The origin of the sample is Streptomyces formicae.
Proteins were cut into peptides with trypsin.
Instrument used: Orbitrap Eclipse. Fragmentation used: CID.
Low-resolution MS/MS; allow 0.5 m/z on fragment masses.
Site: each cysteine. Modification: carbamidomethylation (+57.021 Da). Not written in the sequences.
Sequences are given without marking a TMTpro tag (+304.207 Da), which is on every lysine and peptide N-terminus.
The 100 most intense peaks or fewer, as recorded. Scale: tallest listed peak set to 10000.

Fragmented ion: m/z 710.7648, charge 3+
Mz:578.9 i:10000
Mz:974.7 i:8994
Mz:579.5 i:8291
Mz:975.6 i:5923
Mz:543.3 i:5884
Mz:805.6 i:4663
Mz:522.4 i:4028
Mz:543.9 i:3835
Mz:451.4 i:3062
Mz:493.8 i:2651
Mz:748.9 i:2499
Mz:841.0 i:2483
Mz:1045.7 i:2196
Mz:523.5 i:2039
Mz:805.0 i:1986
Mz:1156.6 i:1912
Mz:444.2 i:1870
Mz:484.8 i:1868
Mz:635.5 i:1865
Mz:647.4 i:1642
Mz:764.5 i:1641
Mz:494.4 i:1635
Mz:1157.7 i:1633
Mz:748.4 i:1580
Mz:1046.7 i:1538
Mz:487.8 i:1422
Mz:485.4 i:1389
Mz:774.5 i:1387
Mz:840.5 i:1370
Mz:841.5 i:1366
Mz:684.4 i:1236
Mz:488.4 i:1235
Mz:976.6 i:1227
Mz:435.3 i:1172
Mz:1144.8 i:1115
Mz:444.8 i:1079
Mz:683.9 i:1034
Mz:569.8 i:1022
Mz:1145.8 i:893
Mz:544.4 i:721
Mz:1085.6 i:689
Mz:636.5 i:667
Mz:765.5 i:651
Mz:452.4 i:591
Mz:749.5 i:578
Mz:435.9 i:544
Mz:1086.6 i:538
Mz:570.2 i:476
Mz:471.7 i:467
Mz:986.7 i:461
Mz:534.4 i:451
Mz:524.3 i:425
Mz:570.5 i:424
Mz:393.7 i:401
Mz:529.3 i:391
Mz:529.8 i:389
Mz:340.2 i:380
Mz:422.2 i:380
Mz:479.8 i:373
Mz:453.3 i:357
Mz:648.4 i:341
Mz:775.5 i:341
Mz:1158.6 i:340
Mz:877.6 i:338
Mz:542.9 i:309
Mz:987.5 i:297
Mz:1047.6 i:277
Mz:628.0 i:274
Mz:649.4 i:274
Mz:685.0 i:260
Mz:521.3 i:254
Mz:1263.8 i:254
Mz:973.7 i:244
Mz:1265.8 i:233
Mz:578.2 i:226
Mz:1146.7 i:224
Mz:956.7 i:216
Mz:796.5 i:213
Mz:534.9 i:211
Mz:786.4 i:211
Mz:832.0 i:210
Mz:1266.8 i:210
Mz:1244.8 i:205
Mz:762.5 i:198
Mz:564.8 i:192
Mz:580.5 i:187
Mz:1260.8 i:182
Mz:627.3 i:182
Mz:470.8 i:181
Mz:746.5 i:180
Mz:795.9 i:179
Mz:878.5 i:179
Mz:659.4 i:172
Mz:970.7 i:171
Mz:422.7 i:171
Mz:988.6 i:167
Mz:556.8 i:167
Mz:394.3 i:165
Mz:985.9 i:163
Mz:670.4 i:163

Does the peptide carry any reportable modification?
No, there is none to report.

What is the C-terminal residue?
That is lysine (K).

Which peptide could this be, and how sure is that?
1. GSLSHTVVAPIEIAK - 0.99

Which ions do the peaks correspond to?
b5++ 393.7; b6++ 444.2; y1 451.4; y1 13C 452.4; b7-H2O++ 484.8; y6++ 487.8; b7++ 493.8; y2 522.4; b8++ 543.3; b9-H2O++ 569.8; b9++ 578.9; y3 635.5; y3 13C 636.5; b11++ 683.9; b12++ 748.9; y4 764.5; y4 13C 765.5; b5 786.4; b13++ 805.0; b14++ 840.5; y5 877.6; y5 13C 878.5; y6-H2O 956.7; y6 974.7; y6 13C 975.6; b7 986.7; b7 13C 987.5; y7 1045.7; y7 13C 1046.7; b8 1085.6; b8 13C 1086.6; y8 1144.8; y8 13C 1145.8; b9 1156.6; b9 13C 1157.7

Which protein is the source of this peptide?
Large ribosomal subunit protein uL6 (rplF, A0A291QE32), residues 31 to 45.

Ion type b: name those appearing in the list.
b5, b6, b7, b8, b9, b11, b12, b13 and b14.

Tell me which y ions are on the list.
y1, y2, y3, y4, y5, y6, y7 and y8.

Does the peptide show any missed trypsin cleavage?
Count: 0.